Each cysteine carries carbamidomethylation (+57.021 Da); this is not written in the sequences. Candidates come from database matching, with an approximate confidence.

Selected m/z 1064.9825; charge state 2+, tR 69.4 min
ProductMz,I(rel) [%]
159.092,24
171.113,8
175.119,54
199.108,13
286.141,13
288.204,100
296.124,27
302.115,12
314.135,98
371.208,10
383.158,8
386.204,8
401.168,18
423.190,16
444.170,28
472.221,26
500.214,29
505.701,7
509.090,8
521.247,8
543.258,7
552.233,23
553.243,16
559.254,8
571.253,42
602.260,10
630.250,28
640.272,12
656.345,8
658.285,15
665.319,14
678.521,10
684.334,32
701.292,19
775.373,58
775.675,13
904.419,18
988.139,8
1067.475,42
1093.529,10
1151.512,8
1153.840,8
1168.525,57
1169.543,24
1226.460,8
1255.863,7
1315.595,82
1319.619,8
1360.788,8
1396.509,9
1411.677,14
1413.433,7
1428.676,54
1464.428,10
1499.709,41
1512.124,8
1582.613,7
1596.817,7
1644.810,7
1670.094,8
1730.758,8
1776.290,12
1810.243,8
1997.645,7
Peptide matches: {"(carb)-SPTDWALFTYEGNSNDIR": "99%"}
Modifications: carbamylation on the N-terminus
Molecular formula: C93H133N25O33
Matched intensity: 68%
Protein: Drebrin-like protein (DBNL, Q9UJU6)
Taxon: Homo sapiens
Order not fixed by the main ion series: S1-D4, G12-D16
Fragment assignments:
175.119  y1+
288.204  y2+
775.373  y7+
904.419  y8+
1067.475  y9+
1168.525  y10+
1315.595  y11+
1428.676  y12+
1499.709  y13+
444.170  b4+
630.250  b5+
701.292  b6+
386.204  y3-NH3+
1151.512  y10-NH3+
602.260  a5+
171.113  internal PT-CO
199.108  internal PT
296.124  internal PTD-H2O
302.115  internal DW
314.135  internal PTD
371.208  internal WAL
500.214  internal PTDW
571.253  internal PTDWA
684.334  internal PTDWAL
159.092  imm. W

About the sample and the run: The origin of the sample is Homo sapiens. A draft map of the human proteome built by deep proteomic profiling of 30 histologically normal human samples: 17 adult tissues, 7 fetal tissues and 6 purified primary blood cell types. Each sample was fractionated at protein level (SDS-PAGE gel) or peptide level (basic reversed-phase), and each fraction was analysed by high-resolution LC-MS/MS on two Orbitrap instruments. Sample conditions: clinical group: histologically normal; time: adult; material: monocytes; extract: basic reversed-phase peptide fractionation; method: basic reversed-phase fractionation, LTQ Orbitrap Elite; fraction: 27. enzyme=trypsin. Fragment ions were generated by HCD.